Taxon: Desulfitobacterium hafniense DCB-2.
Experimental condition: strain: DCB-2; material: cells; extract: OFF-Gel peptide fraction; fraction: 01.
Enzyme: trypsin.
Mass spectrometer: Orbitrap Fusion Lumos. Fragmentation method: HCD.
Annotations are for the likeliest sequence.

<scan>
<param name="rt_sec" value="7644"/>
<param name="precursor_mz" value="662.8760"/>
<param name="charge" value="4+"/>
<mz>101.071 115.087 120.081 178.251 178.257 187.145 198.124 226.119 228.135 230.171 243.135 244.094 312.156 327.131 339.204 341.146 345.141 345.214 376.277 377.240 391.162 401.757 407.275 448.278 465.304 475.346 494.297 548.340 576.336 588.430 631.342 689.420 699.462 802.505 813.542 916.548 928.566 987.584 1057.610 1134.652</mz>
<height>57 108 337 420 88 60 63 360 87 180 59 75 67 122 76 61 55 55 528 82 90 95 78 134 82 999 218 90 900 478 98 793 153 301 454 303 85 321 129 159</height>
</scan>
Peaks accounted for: 376.277 -> y1 +K(tmt), 475.346 -> y2 +V, 588.430 -> y3 +I, 813.542 -> y5 +PQ, 407.275 -> y5^2+, 928.566 -> y6 +D, 1057.610 -> y7 +E, 377.240 -> b1 +(tmt)-F, 448.278 -> b2 +A, 576.336 -> b3 +Q, 689.420 -> b4 +I, 802.505 -> b5 +L, 916.548 -> b6 +N, 987.584 -> b7 +A, 1134.652 -> b8 +F, 699.462 -> y4-NH3, 548.340 -> a3, 198.124 -> internal PQ-CO, 226.119 -> internal PQ, 228.135 -> internal LN, 243.135 -> internal IE, 244.094 -> internal QD, 327.131 -> internal QDT-H2O, 339.204 -> internal PQI, 341.146 -> internal DPQ, 345.141 -> internal QDT, 391.162 -> internal FQD, 101.071 -> Q immonium, 120.081 -> F immonium, 230.171 -> intact tag
Candidates, best first: {"(tmt)-FAQILNAFQDTIEDPQIVK(tmt)": "99%"}
Modified residues: a TMT 6/10/11-plex tag on the N-terminus and a TMT 6/10/11-plex tag on K19 | Formula: C116[13C]8H196N26[15N]2O35 | Error: +4.6 ppm | Bond coverage: 14 of 18 | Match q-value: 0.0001 | Protein: 4Fe-4S ferredoxin (Dhaf_0249, B8G0P8) | Protein's organism: Desulfitobacterium hafniense | Precursor neutral mass: 2647.475 Da